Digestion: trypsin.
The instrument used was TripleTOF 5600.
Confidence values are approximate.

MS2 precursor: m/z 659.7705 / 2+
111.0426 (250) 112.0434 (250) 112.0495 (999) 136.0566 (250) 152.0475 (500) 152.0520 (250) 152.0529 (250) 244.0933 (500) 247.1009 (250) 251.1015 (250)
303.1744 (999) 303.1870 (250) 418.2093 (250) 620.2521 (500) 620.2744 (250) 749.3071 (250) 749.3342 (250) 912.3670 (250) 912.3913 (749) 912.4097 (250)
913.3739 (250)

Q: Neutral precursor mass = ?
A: The value is 1317.526 Da, the product of (m/z − 1.00728) and 2.

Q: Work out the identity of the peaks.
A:
m/z 303.1744: y2+ +QR
m/z 418.2093: y3+ +D
m/z 620.2744: y5+ +SD
m/z 749.3071: y6+ +E
m/z 912.3670: y7+ +Y
m/z 244.0933: b3+ +GAD
m/z 913.3739: y7+ 13C

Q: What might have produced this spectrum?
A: {"GADYYESDDQR": 0.99}